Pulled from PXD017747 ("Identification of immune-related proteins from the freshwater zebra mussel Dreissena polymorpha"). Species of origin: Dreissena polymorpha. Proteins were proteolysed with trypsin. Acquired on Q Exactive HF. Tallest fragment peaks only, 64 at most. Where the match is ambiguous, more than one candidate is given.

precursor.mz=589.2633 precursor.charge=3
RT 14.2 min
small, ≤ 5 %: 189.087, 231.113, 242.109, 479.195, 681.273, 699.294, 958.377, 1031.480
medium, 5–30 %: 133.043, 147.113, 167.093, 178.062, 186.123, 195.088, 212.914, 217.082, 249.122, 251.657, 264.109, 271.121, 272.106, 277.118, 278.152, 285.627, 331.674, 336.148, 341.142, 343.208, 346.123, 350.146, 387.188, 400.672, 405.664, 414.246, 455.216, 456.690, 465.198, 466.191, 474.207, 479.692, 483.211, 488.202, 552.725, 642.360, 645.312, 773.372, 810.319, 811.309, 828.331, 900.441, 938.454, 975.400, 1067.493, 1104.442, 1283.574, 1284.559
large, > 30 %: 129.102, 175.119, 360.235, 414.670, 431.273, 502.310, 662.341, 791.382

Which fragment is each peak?
175.119 -> y1 +R, 360.235 -> y3 +GK, 431.273 -> y4 +A, 502.310 -> y5 +A, 251.657 -> y5++, 662.341 -> y6 +C[Carbamidomethyl], 331.674 -> y6++, 791.382 -> y7 +E, 938.454 -> y8 +F, 1067.493 -> y9 +E, 1283.574 -> y11 +SE, 483.211 -> b4, 242.109 -> b4++, 285.627 -> b5++ +S, 699.294 -> b6 +E, 350.146 -> b6++, 828.331 -> b7 +E, 414.670 -> b7++, 975.400 -> b8 +F, 488.202 -> b8++, 1104.442 -> b9 +E, 552.725 -> b9++, 343.208 -> y3-NH3, 414.246 -> y4-NH3, 645.312 -> y6-NH3, 773.372 -> y7-H2O, 387.188 -> y7-H2O++, 271.121 -> b2-H2O, 272.106 -> b2-NH3, 465.198 -> b4-H2O, 466.191 -> b4-NH3, 681.273 -> b6-H2O, 341.142 -> b6-H2O++, 810.319 -> b7-H2O, 811.309 -> b7-NH3, 405.664 -> b7-H2O++, 958.377 -> b8-NH3, 479.195 -> b8-H2O++, 479.692 -> b8-NH3++, 133.043 -> a1, 455.216 -> a4, 167.093 -> internal GH-CO, 186.123 -> internal KG, 189.087 -> internal SE-CO, 195.088 -> internal GH, 217.082 -> internal SE, 249.122 -> internal EF-CO, 277.118 -> internal EF, 346.123 -> internal SEE

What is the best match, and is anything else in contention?
1) C[Carbamidomethyl]KGHSEEFEC[Carbamidomethyl]AAGKR | 95%